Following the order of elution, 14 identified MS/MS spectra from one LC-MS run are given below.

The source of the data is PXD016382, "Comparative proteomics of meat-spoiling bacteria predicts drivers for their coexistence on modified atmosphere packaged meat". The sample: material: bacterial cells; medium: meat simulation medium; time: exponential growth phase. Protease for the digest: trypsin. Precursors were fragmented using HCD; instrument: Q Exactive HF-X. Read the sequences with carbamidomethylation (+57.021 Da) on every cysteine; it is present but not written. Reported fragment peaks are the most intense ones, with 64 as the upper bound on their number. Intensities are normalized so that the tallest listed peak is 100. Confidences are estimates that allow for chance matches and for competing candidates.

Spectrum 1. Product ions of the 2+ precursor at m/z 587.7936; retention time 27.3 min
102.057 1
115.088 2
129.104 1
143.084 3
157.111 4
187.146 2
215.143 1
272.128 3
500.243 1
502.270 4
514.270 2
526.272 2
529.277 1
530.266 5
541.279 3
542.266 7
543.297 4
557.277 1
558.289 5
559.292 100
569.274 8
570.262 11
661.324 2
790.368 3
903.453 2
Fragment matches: 102.057 [immonium E] | 115.088 [a2] | 129.104 [y1-H2O] | 143.084 [b2] | 272.128 [b3] | 661.324 [y6] | 790.368 [y7] | 903.453 [y8]
Proposed peptide: AAEIEAQADEK - fairly confident, 90%
Formula: C48H79N13O21
Calculated monoisotopic mass: 1173.5513 Da
Precursor error: +18.1 ppm
Intensity explained: 10%
Precursor neutral mass: 1173.573 Da

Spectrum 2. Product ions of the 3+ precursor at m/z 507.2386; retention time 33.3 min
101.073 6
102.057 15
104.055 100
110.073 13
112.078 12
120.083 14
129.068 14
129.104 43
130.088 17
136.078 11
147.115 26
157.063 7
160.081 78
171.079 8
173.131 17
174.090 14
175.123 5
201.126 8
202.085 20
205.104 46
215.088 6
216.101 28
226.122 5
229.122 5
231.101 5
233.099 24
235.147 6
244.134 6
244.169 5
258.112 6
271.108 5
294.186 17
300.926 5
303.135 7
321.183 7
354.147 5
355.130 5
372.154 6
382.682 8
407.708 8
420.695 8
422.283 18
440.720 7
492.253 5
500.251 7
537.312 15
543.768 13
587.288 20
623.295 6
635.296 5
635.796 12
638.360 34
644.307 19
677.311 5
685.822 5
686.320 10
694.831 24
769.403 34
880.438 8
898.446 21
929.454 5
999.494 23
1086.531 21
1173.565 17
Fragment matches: 102.057 [immonium E] | 104.055 [immonium M] | 120.083 [immonium F] | 129.104 [y1-H2O] | 130.088 [y1-NH3] | 147.115 [y1] | 174.090 [internal NS-CO] | 202.085 [internal NS] | 205.104 [a2] | 215.088 [b2-H2O] | 216.101 [internal TN] | 231.101 [internal TE] | 233.099 [b2] | 244.134 [internal DK] | 294.186 [y2] | 303.135 [internal TNS] | 422.283 [y3] | 440.720 [y7-H2O^2+] | 492.253 [internal TDKF] | 500.251 [y8^2+] | 537.312 [y4] | 543.768 [y9^2+] | 587.288 [y10^2+] | 635.296 [y11-H2O^2+] | 635.796 [y11-NH3^2+] | 638.360 [y5] | 644.307 [y11^2+] | 685.822 [y12-H2O^2+] | 686.320 [y12-NH3^2+] | 694.831 [y12^2+] | 769.403 [y6] | 880.438 [y7-H2O] | 898.446 [y7] | 999.494 [y8] | 1086.531 [y9] | 1173.565 [y10]
Proposed peptide: MTNSSTEMTDKFK - confident, 99%
Formula: C62H102N16O24S2
Calculated monoisotopic mass: 1518.6694 Da
Precursor error: +16.1 ppm
Intensity explained: 72%
Organism: Brochothrix thermosphacta
Precursor neutral mass: 1518.694 Da

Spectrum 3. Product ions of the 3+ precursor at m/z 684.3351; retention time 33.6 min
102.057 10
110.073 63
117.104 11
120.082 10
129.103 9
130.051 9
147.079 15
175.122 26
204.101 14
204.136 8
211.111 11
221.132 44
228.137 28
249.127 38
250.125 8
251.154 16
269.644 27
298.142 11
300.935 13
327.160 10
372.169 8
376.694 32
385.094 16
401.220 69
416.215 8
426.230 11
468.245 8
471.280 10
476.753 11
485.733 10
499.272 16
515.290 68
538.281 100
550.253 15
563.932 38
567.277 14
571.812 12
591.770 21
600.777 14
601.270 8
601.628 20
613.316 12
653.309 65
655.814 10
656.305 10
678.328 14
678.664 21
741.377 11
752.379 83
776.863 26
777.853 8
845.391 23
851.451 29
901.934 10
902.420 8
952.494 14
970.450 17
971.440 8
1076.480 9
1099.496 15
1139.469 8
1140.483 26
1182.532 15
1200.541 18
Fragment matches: 102.057 [immonium E] | 110.073 [immonium H] | 120.082 [immonium F] | 175.122 [y1] | 221.132 [a2] | 249.127 [b2] | 251.154 [internal LH] | 269.644 [y4^2+] | 327.160 [y5^2+] | 376.694 [y6^2+] | 401.220 [y3] | 426.230 [y7^2+] | 468.245 [y8-NH3^2+] | 471.280 [a4] | 476.753 [y8^2+] | 485.733 [b9^2+] | 499.272 [b4] | 538.281 [y4] | 550.253 [b10^2+] | 563.932 [y15^3+] | 591.770 [b11-H2O^2+] | 600.777 [b11^2+] | 601.628 [y16^3+] | 613.316 [b5] | 653.309 [y5] | 655.814 [y12^2+] | 678.328 [precursor-H2O^3+] | 678.664 [precursor-NH3^3+] | 741.377 [b6] | 752.379 [y6] | 776.863 [y14^2+] | 845.391 [y15^2+] | 851.451 [y7] | 901.934 [y16^2+] | 952.494 [y8] | 970.450 [b9] | 1099.496 [b10] | 1182.532 [b11-H2O] | 1200.541 [b11]
Proposed peptide: TFLHNQGGDETVVDHPER - confident, 99%
Formula: C87H131N27O31
Calculated monoisotopic mass: 2049.9504 Da
Precursor error: +16.1 ppm
Intensity explained: 74%
Precursor neutral mass: 2049.983 Da

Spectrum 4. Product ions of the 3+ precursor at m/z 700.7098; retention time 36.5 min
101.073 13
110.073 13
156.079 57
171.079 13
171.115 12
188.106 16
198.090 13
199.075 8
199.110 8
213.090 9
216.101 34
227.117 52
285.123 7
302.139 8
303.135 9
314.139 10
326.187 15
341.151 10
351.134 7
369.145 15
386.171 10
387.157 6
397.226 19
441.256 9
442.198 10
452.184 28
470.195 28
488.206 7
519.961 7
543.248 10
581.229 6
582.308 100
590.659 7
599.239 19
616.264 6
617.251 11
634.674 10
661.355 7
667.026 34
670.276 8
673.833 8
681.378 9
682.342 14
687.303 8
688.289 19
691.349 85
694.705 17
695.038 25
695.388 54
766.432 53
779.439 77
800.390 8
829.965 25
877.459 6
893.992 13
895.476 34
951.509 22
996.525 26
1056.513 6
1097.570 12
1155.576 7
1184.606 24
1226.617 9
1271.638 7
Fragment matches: 101.073 [immonium Q] | 110.073 [immonium H] | 171.115 [a2] | 199.110 [b2] | 314.139 [b3] | 441.256 [y7^2+] | 442.198 [b4] | 543.248 [b5] | 634.674 [y16^3+] | 667.026 [y17^3+] | 681.378 [y11^2+] | 694.705 [precursor-H2O^3+] | 695.038 [precursor-NH3^3+] | 779.439 [y13^2+] | 829.965 [y14^2+] | 893.992 [y15^2+] | 951.509 [y16^2+]
Proposed peptide: TPDQTPVHITEERPLPNR - fairly confident, 90%
Formula: C90H146N28O30
Calculated monoisotopic mass: 2099.0760 Da
Precursor error: +15.0 ppm
Intensity explained: 26%
Organism: Brochothrix thermosphacta
Precursor neutral mass: 2099.108 Da

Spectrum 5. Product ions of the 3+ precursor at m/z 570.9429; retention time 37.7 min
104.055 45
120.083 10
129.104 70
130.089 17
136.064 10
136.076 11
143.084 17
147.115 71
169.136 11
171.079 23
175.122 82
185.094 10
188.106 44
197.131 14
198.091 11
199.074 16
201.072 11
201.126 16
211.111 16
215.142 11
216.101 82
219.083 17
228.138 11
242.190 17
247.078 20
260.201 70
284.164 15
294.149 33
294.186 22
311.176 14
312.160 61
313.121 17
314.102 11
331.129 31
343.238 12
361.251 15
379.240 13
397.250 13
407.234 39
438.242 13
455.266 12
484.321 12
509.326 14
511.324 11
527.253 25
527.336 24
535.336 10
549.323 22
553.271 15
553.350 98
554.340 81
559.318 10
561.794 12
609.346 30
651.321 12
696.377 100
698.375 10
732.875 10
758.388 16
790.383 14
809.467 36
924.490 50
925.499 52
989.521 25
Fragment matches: 104.055 [immonium M] | 175.122 [y1] | 219.083 [a2] | 247.078 [b2] | 559.318 [y9^2+] | 651.321 [y5] | 732.875 [y12^2+] | 758.388 [y13-CH4SO^2+] | 790.383 [y13^2+] | 989.521 [y8]
Proposed peptide: MDEAM[Oxidation]KPLQSLM[Oxidation]ER - fairly confident, 90%
Formula: C69H119N19O25S3
Calculated monoisotopic mass: 1709.7787 Da
Precursor error: +16.5 ppm
Intensity explained: 14%
Organism: Brochothrix thermosphacta
Precursor neutral mass: 1709.807 Da
Probably co-isolated: NTDISGTIYR (2+, m/z 570.30): 216.101 [b2] | 331.129 [b3] | 609.346 [y5] | 696.377 [y6] | 809.467 [y7] | 924.490 [y8]

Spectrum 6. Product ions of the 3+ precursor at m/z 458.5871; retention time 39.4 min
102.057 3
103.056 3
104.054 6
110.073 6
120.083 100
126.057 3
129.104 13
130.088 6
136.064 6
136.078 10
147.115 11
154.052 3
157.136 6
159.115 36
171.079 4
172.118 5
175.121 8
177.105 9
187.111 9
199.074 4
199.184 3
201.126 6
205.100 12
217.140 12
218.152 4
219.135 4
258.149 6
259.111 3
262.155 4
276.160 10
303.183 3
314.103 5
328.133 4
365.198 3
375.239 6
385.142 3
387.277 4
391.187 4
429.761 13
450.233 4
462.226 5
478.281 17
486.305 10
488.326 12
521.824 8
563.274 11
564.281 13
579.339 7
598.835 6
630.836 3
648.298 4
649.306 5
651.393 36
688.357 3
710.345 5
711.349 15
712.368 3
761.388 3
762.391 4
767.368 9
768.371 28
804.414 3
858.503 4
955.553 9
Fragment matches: 102.057 [a1] | 129.104 [y1-H2O] | 130.088 [y1-NH3] | 147.115 [y1] | 199.074 [b2-H2O] | 201.126 [y2-NH3] | 218.152 [y2] | 314.103 [b3-H2O] | 385.142 [b4-H2O] | 429.761 [y7^2+] | 486.305 [y8^2+] | 521.824 [y9^2+] | 579.339 [y10^2+]
Proposed peptide: ESDAILREEIAK - fairly confident, 90%
Formula: C58H100N16O22
Calculated monoisotopic mass: 1372.7198 Da
Precursor error: +14.3 ppm
Intensity explained: 16%
Precursor neutral mass: 1372.739 Da

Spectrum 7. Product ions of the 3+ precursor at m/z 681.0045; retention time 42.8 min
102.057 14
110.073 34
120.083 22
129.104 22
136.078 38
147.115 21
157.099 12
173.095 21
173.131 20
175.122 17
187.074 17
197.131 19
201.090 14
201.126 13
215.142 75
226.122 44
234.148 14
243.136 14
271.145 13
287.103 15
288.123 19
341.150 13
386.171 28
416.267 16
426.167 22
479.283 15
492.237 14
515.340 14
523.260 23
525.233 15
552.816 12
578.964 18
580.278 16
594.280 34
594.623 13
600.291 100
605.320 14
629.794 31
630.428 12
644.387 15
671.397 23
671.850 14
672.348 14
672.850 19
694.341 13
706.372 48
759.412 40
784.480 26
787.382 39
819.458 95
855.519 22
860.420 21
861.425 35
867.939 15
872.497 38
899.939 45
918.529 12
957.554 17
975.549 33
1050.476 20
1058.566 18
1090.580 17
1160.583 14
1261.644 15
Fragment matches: 102.057 [a1] | 110.073 [immonium H] | 129.104 [y1-H2O] | 147.115 [y1] | 215.142 [a2] | 243.136 [b2] | 523.260 [y8^2+] | 600.291 [y14^3+] | 694.341 [y11^2+] | 787.382 [y12^2+] | 867.939 [y14-CH4SO^2+] | 899.939 [y14^2+] | 1261.644 [b10]
Proposed peptide: ELPQWVQDHKDELM[Oxidation]EK - fairly confident, 90%
Formula: C89H137N23O30S
Calculated monoisotopic mass: 2039.9622 Da
Precursor error: +14.4 ppm
Intensity explained: 28%
Organism: Brochothrix thermosphacta
Precursor neutral mass: 2039.992 Da
Probably co-isolated: EATGELDEVQIR (2+, m/z 680.35): 175.122 [y1] | 201.090 [b2] | 416.267 [y3] | 515.340 [y4] | 644.387 [y5] | 759.412 [y6] | 872.497 [y7] | 1058.566 [y9]

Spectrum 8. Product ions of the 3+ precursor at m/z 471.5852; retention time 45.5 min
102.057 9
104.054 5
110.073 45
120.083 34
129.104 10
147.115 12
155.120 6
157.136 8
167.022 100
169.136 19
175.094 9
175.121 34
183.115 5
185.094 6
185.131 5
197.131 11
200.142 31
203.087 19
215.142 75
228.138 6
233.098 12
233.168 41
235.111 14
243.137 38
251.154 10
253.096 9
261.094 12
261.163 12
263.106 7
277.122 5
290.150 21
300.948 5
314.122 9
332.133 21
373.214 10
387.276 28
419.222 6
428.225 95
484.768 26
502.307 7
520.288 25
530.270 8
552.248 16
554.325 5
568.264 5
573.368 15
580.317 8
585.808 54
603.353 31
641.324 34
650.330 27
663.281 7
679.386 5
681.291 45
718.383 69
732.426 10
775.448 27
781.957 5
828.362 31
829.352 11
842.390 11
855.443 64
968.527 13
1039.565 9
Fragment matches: 102.057 [immonium E] | 104.054 [immonium M] | 110.073 [immonium H] | 157.136 [internal AL-CO] | 175.094 [internal MA-CO] | 175.121 [y1] | 185.131 [internal AL] | 203.087 [internal MA] | 215.142 [a2] | 233.098 [internal EM-CO] | 243.137 [b2] | 251.154 [internal LH] | 253.096 [internal HD] | 261.094 [internal EM] | 314.122 [internal EMA-H2O] | 332.133 [internal EMA] | 387.276 [y3] | 419.222 [y7-H2O^2+] | 428.225 [y7^2+] | 484.768 [y8^2+] | 502.307 [y4] | 520.288 [y9^2+] | 585.808 [y10^2+] | 603.353 [y5] | 641.324 [y11-H2O^2+] | 650.330 [y11^2+] | 718.383 [y6] | 855.443 [y7] | 968.527 [y8] | 1039.565 [y9]
Proposed peptide: IEMALHDTDVLR - confident, 99%
Formula: C60H101N17O20S
Calculated monoisotopic mass: 1411.7129 Da
Precursor error: +14.7 ppm
Intensity explained: 59%
Precursor neutral mass: 1411.734 Da

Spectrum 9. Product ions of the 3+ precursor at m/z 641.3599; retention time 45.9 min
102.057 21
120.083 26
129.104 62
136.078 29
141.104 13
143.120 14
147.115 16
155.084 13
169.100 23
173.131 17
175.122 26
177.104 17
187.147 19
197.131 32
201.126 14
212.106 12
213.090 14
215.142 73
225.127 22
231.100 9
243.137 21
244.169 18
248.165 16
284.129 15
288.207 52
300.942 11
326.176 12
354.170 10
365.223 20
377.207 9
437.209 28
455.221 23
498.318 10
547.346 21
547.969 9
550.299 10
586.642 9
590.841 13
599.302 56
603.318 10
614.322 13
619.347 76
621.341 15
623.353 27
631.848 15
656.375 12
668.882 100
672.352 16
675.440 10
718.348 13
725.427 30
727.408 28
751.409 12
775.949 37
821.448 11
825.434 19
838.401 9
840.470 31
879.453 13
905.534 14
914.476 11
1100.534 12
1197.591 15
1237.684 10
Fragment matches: 102.057 [a1] | 120.083 [immonium F] | 175.122 [y1] | 215.142 [a2] | 225.127 [b2-H2O] | 243.137 [b2] | 354.170 [b3-H2O] | 455.221 [b4-H2O] | 547.346 [y4] | 590.841 [y9^2+] | 619.347 [y10^2+] | 668.882 [y11^2+] | 675.440 [y5] | 725.427 [y12^2+] | 775.949 [y13^2+] | 840.470 [y14^2+] | 905.534 [y7] | 1237.684 [y10]
Proposed peptide: ELETIVGFQTEKPFKR - confident, 99%
Formula: C88H140N22O26
Calculated monoisotopic mass: 1921.0309 Da
Precursor error: +14.0 ppm
Intensity explained: 40%
Precursor neutral mass: 1921.058 Da
Probably co-isolated: IKADDLAPGEYQFVETK (3+, m/z 642.00): 147.115 [y1] | 248.165 [y2] | 377.207 [y3] | 623.353 [y5] | 656.375 [b6] | 727.408 [b7] | 751.409 [y6] | 914.476 [y7] | 1100.534 [y9] | 1197.591 [y10]

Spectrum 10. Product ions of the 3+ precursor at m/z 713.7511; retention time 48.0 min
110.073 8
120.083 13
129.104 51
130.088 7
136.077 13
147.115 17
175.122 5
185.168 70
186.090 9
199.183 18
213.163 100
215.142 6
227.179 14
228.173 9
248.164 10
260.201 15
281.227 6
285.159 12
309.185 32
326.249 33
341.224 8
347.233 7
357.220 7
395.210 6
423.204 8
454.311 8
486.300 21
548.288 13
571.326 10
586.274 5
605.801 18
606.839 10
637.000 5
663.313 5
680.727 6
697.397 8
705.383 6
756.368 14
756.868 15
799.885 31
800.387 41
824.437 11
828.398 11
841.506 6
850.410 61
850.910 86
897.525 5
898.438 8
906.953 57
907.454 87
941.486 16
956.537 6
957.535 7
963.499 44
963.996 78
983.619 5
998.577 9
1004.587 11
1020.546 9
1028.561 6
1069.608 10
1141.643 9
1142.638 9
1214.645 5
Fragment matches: 110.073 [immonium H] | 129.104 [y1-H2O] | 130.088 [y1-NH3] | 147.115 [y1] | 228.173 [b2] | 248.164 [y2] | 347.233 [y3] | 357.220 [b3] | 571.326 [b11^2+] | 680.727 [y19^3+] | 897.525 [y8] | 956.537 [y18^2+] | 957.535 [b9] | 998.577 [y9] | 1069.608 [y10] | 1141.643 [b11] | 1142.638 [b11 isotope]
Proposed peptide: VKETGELSLLATTQHAIVTK - fairly confident, 90%
Formula: C94H163N25O31
Calculated monoisotopic mass: 2138.1947 Da
Precursor error: +17.2 ppm
Intensity explained: 15%
Organism: Brochothrix thermosphacta
Precursor neutral mass: 2138.231 Da
Probably co-isolated: VDAHYEIIPEIK (2+, m/z 713.89): 260.201 [y2] | 423.204 [b4] | 486.300 [y4] | 828.398 [b7] | 941.486 [b8]

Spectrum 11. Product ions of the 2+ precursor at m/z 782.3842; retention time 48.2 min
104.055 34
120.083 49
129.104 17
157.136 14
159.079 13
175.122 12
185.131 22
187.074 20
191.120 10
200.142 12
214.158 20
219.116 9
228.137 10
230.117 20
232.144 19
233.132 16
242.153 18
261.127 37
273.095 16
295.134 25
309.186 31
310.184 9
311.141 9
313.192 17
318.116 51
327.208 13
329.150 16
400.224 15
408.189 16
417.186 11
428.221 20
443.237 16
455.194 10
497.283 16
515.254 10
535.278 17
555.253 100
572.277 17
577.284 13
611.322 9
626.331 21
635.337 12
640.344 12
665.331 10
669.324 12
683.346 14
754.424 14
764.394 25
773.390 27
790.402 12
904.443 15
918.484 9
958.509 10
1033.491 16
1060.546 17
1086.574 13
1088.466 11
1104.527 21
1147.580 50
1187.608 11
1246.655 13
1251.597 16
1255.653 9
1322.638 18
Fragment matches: 104.055 [immonium M] | 129.104 [y1-H2O] | 159.079 [a2] | 187.074 [b2] | 200.142 [y2-H2O] | 318.116 [b3] | 417.186 [b4] | 640.344 [y6] | 1060.546 [y10] | 1147.580 [y11] | 1246.655 [y12]
Proposed peptide: DAMVSGSYLSYATAK - fairly confident, 90%
Formula: C68H106N16O24S
Calculated monoisotopic mass: 1562.7287 Da
Precursor error: +16.1 ppm
Intensity explained: 21%
Organism: Brochothrix thermosphacta
Precursor neutral mass: 1562.754 Da
Probably co-isolated: QLAFAENGGVVMDGR (2+, m/z 782.39): 175.122 [y1] | 232.144 [y2] | 242.153 [b2] | 313.192 [b3] | 577.284 [y5] | 790.402 [y8] | 904.443 [y9] | 1033.491 [y10] | 1086.574 [b11] | 1104.527 [y11] | 1251.597 [y12] | 1322.638 [y13]

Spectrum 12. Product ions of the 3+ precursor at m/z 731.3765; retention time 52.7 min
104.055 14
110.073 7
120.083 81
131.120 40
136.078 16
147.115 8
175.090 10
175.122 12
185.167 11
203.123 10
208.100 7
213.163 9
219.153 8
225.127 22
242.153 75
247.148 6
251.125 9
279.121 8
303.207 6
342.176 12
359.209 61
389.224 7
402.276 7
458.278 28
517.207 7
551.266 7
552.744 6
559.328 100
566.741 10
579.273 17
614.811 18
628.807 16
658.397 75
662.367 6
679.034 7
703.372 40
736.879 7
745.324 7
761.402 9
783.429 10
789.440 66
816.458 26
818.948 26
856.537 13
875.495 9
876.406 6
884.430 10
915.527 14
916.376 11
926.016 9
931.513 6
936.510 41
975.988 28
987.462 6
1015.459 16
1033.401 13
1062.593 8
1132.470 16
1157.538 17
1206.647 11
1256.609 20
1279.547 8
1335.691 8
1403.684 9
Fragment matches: 104.055 [immonium M] | 110.073 [immonium H] | 120.083 [immonium F] | 175.122 [y1] | 219.153 [internal VF-CO] | 225.127 [b2-NH3] | 242.153 [b2] | 247.148 [internal VF] | 251.125 [internal FM-CO] | 279.121 [internal FM] | 359.209 [y3] | 389.224 [b3] | 458.278 [y4] | 559.328 [y5] | 579.273 [b10^2+] | 628.807 [b11^2+] | 658.397 [y6] | 736.879 [y13^2+] | 789.440 [y7] | 936.510 [y8] | 975.988 [y17^2+] | 1157.538 [b10] | 1206.647 [y11] | 1256.609 [b11] | 1335.691 [y12] | 1403.684 [b12]
Proposed peptide: LQFETTHEGNVFMVTVPSR - confident, 99%
Formula: C97H150N26O30S
Calculated monoisotopic mass: 2191.0732 Da
Precursor error: +15.7 ppm
Intensity explained: 62%
Organism: Brochothrix thermosphacta
Precursor neutral mass: 2191.108 Da
Probably co-isolated: EEMERDENVFVLGEDVGVK (3+, m/z 732.03): 147.115 [y1] | 303.207 [y3] | 402.276 [y4] | 703.372 [y7] | 816.458 [y8] | 915.527 [y9] | 1033.401 [b8] | 1062.593 [y10] | 1132.470 [b9] | 1279.547 [b10]

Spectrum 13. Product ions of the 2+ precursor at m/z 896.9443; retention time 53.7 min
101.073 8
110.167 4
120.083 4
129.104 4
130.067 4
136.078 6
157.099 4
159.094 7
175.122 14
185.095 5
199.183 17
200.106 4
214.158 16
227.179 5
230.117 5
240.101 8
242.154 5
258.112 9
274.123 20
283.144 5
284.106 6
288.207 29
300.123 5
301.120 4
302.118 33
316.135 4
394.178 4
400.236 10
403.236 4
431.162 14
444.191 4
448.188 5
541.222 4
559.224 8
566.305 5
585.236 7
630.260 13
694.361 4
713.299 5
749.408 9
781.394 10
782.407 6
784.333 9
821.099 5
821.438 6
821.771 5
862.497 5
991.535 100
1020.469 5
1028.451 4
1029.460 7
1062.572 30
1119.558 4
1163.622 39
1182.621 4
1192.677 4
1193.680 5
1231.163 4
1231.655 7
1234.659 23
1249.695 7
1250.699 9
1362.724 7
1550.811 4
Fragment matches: 101.073 [immonium Q] | 136.078 [immonium Y] | 159.094 [immonium W] | 175.122 [y1] | 200.106 [internal QA] | 230.117 [internal EQ-CO] | 240.101 [internal EQ-H2O] | 258.112 [internal EQ] | 274.123 [a2] | 284.106 [b2-H2O] | 288.207 [y2] | 302.118 [b2] | 316.135 [internal WE] | 403.236 [y3] | 431.162 [b3] | 444.191 [internal WEQ] | 559.224 [b4] | 566.305 [y4] | 630.260 [b5] | 694.361 [y5] | 713.299 [b6-H2O] | 781.394 [y6] | 784.333 [b7-H2O] | 991.535 [y8] | 1062.572 [y9] | 1163.622 [y10] | 1234.659 [y11] | 1362.724 [y12]
Proposed peptide: DWEQATAPLSQYDIR - confident, 99%
Formula: C79H117N21O27
Calculated monoisotopic mass: 1791.8428 Da
Precursor error: +17.4 ppm
Intensity explained: 67%
Precursor neutral mass: 1791.874 Da

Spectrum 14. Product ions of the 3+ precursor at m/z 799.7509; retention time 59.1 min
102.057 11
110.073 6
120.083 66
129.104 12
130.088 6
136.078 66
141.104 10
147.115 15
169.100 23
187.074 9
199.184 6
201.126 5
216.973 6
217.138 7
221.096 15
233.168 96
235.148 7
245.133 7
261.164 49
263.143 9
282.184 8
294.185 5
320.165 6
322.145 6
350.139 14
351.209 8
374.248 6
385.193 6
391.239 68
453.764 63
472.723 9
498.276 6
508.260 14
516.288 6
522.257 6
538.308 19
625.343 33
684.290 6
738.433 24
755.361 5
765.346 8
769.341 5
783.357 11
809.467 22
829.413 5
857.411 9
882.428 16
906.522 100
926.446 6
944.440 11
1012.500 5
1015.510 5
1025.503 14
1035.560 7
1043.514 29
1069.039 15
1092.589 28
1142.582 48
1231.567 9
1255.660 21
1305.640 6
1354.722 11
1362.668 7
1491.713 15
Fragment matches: 102.057 [immonium E] | 110.073 [immonium H] | 120.083 [immonium F] | 129.104 [y1-H2O] | 130.088 [y1-NH3] | 136.078 [immonium Y] | 141.104 [internal PA-CO] | 147.115 [y1] | 169.100 [internal PA] | 187.074 [internal GE] | 201.126 [internal IS] | 217.138 [internal FP-CO] | 221.096 [internal YG] | 233.168 [a2] | 235.148 [internal VY-CO] | 245.133 [internal FP] | 261.164 [b2] | 263.143 [internal VY] | 282.184 [internal PAI] | 294.185 [y2] | 320.165 [internal VYG] | 350.139 [internal YGE] | 374.248 [b3] | 391.239 [y3] | 453.764 [y8^2+] | 472.723 [b8^2+] | 516.288 [internal PAISF] | 522.257 [b9^2+] | 538.308 [y4] | 625.343 [y5] | 738.433 [y6] | 809.467 [y7] | 829.413 [a7] | 857.411 [b7] | 906.522 [y8] | 944.440 [b8] | 1012.500 [y18^2+] | 1015.510 [a9] | 1025.503 [b9-H2O] | 1035.560 [y9] | 1043.514 [b9] | 1069.039 [y19^2+] | 1092.589 [y10] | 1142.582 [b10] | 1255.660 [y11] | 1305.640 [b11] | 1354.722 [y12] | 1362.668 [b12] | 1491.713 [b13]
Proposed peptide: FILCGEHSVVYGEPAISFPFK - confident, 99%
Formula: C114H165N25O30S
Calculated monoisotopic mass: 2396.1875 Da
Precursor error: +18.1 ppm
Intensity explained: 90%
Precursor neutral mass: 2396.231 Da